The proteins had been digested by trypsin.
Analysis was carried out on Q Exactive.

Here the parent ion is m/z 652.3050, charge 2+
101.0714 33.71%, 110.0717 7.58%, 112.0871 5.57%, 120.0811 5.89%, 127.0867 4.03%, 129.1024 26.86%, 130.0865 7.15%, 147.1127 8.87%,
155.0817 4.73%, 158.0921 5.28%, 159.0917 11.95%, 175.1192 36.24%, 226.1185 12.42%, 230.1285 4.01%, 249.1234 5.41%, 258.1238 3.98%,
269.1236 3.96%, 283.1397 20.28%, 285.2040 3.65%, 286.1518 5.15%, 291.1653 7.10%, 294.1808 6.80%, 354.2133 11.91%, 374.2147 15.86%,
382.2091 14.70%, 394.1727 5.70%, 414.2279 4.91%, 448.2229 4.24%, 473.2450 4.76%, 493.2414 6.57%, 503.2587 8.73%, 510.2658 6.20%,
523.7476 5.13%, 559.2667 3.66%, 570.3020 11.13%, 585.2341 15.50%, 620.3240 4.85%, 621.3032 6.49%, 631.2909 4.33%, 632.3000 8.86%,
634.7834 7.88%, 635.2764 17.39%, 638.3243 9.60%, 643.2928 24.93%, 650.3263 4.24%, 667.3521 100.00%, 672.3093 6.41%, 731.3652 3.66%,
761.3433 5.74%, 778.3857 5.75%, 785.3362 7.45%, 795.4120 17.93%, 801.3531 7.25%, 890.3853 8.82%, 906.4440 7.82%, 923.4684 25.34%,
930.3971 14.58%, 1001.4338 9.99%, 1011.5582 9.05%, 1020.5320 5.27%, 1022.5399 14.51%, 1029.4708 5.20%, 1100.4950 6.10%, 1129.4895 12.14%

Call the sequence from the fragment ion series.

Charge 2+ and m/z 652.3050 put the neutral mass of the precursor at 1302.595 Da.

y series (read from the C-terminus; start 19.018, water plus a proton):
y1 175.1192: +156.1014 = R
y3 374.2147: +199.0955 = a gap that may be A + Q (this step gives no order)
y4 503.2587: +129.0440 = E
y5 632.3000: +129.0413 = E
y6 761.3433: +129.0433 = E
y7 890.3853: +129.0420 = E
Beyond the last y ion, up to the whole peptide (MH+): 413.22 = a gap of unknown composition

Series: b; read from: N-terminus; start: a proton (1.007):
b2 258.1238: +257.1165 = a gap that may be A + W, or E + Q (this step gives no order)
b3 414.2279: +156.1041 = R
b5 672.3093: +258.0814 = maybe E + E
b6 801.3531: +129.0438 = E
b7 930.3971: +129.0440 = E
b8 1001.4338: +71.0367 = A
b9 1129.4895: +128.0557 = Q
Mass difference, last b ion to MH+ minus H2O: 156.10 = R

These singly charged ions give only part of the sequence: (257.1165 Da)REEEEAQR.

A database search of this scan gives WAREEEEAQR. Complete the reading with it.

257.1165 Da is WA, whose residues add up to 257.116.
Total: 1302.595 Da calculated, 1302.595 Da from the precursor.

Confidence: almost certain
Marked peaks: 175.12 [y1]; 101.07 [imm Q]; 374.21 [y3]; 930.40 [b7]; 1129.49 [b9]; 159.09 [imm W]; 1001.43 [b8]; 632.30 [y5]; 890.39 [y7]; 503.26 [y4]; 801.35 [b6]; 672.31 [b5]; 1100.50 [y9-NH3]; 761.34 [y6]; 112.09 [imm R-NH3]; 158.09 [y1-NH3]; 286.15 [y2-NH3]; 523.75 [y8^2]; 414.23 [b3]; 230.13 [a2]; 258.12 [b2]; 559.27 [y9^2]
Likely co-fragmented peptide: GPQVQQPPPSNR, charge 2, m/z 652.84; its peaks: 155.08 [b2]; 283.14 [b3]; 382.21 [b4]; 473.25 [y4]; 510.27 [b5]; 570.30 [y5]; 638.32 [b6]; 667.35 [y6]; 795.41 [y7]; 923.47 [y8]; 1022.54 [y9]